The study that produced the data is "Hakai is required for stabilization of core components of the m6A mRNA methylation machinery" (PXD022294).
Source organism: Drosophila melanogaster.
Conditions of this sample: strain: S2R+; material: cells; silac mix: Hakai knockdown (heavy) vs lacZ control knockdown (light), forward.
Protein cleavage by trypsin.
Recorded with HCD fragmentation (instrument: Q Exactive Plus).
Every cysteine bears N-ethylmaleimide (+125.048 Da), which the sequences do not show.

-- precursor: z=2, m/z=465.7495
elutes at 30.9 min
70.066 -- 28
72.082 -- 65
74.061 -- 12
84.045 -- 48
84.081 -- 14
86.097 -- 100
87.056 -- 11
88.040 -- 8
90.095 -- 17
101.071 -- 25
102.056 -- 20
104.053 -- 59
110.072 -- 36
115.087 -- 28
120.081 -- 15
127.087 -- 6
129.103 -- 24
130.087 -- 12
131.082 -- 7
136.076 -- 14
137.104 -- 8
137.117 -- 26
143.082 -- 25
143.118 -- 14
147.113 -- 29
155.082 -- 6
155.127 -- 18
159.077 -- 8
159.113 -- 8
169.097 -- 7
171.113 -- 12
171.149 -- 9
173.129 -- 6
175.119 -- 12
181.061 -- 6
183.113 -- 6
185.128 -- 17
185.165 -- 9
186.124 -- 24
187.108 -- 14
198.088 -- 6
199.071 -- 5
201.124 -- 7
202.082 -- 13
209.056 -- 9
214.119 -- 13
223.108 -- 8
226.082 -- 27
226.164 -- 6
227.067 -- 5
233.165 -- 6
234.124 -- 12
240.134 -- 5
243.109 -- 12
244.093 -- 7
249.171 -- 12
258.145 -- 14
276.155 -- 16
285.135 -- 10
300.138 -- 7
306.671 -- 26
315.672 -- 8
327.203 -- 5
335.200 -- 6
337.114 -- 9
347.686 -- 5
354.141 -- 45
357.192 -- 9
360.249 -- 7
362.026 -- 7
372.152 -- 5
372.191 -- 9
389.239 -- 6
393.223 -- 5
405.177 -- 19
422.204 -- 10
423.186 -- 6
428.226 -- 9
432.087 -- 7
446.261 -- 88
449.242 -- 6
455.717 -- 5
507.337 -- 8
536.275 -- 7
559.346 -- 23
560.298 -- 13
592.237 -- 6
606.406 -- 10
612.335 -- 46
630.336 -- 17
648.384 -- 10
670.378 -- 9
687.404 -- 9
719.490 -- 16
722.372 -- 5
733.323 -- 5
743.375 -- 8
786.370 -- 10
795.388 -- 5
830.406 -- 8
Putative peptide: ENQIGLEK
Chance of being right: 0.99
Not ruled out: none close
Modifications: none
Precursor mass error: +2.8 ppm
Intensity explained: 35%
Backbone bonds with an ion: 6 of 7
Source protein: GH01188p (Dmel\CG5886, Q9VBL3)
Species: Drosophila melanogaster
Order taken from the database: E1-N2
Fragment assignments:
84.05 imm(E-H2O)
84.08 imm(K-NH3)
86.10 imm(L/I)
87.06 imm(N)
101.07 imm(Q)
102.06 a(1)
129.10 y(1)-H2O
130.09 y(1)-NH3
147.11 y(1)
226.08 b(2)-H2O
227.07 b(2)-NH3
244.09 b(2)
258.15 y(2)-H2O
276.16 y(2)
335.20 y(6)-H2O(2+)
354.14 b(3)-H2O
372.15 b(3)
389.24 y(3)
446.26 y(4)
559.35 y(5)
670.38 y(6)-NH3
687.40 y(6)